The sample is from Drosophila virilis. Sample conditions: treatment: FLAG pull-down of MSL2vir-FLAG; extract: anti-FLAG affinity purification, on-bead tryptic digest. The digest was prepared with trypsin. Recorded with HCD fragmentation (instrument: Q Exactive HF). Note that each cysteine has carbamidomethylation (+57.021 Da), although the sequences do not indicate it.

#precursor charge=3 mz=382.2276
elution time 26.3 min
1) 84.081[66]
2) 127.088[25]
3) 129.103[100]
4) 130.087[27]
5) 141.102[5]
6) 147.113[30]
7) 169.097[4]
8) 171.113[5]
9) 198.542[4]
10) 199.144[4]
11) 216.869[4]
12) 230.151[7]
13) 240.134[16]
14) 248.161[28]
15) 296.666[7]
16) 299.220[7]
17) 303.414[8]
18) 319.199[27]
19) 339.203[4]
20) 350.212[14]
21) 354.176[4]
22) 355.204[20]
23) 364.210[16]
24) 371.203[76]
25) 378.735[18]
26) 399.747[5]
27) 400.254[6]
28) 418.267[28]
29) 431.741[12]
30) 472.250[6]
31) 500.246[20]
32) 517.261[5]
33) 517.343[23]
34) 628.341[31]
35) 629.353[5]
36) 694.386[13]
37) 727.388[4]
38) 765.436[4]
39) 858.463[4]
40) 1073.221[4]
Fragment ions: 147.113 = y1 +K | 248.161 = y2 +T | 319.199 = y3 +A | 418.267 = y4 +V | 517.343 = y5 +V | 371.203 = b3 +RVD | 500.246 = b4 +E | 628.341 = b5 +K | 364.210 = b6^2 +V | 129.103 = y1-18 | 130.087 = y1-17 | 230.151 = y2-18 | 400.254 = y4-18 | 378.735 = y7-18^2 | 354.176 = b3-17 | 355.204 = b6-18^2 | 472.250 = a4 | 171.113 = int(VA) | 199.144 = int(VV) | 84.081 = imm K-17
Suggested sequence: RVDEKVVATK
How sure: very strong, 99%
Lower-ranked matches: none in contention
Mods: none; Chemical formula: C49H89N15O16; Mass error: -0.2 ppm; Backbone bonds with an ion: 7 of 9; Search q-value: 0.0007; From protein: Exosome complex component RRP40 (Dvir\GJ22758, B4LVK2); Measured neutral mass: 1143.661 Da; Residues the ladder does not order: R1-D3